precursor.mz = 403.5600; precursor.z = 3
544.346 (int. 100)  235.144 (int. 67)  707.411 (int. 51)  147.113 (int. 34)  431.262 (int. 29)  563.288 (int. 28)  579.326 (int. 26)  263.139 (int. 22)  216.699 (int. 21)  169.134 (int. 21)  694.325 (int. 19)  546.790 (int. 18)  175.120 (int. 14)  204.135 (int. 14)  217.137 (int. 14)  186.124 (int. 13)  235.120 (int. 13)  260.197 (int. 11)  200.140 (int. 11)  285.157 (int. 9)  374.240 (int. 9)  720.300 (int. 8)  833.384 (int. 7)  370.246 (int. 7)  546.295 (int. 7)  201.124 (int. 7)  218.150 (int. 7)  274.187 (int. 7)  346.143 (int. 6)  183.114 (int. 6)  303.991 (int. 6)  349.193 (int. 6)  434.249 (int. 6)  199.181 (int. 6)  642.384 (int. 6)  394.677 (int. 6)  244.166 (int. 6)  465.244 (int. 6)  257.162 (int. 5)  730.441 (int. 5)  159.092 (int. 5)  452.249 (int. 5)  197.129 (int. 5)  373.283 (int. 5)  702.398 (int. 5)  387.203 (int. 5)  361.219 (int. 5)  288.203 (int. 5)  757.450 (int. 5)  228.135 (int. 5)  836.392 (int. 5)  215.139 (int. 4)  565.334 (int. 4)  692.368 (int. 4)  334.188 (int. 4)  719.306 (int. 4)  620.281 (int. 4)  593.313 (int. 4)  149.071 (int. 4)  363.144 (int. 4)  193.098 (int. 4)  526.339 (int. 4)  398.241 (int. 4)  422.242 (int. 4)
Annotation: 147.113 -> y1 +K | 260.197 -> y2 +I | 373.283 -> y3 +L | 730.441 -> y6 +EID | 434.249 -> y7(2+) +H | 228.135 -> b2 +VQ | 836.392 -> b7 | 546.295 -> y9-18(2+) | 546.790 -> y9-17(2+) | 200.140 -> a2
Best candidate: VQNHEIDLIK - highly likely, 90%
Modified residues: none; Theoretical neutral mass: 1207.6561 Da; Intensity explained: 14%; Bonds covered: 6 of 9
Further peaks fit a co-eluting peptide: VYLGGGLK (2+, m/z 403.74): 263.139 -> b2 | 374.240 -> y4 | 431.262 -> y5 | 544.346 -> y6 | 707.411 -> y7

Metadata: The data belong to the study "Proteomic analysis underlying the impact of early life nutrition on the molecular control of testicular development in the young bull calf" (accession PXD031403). This sample is of Bos taurus origin. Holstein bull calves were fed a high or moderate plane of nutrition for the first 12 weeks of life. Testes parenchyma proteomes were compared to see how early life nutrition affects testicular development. Sample details: material: testes parenchyma. Protease for the digest: trypsin. Instrument used: Q Exactive. Fragmentation used: HCD.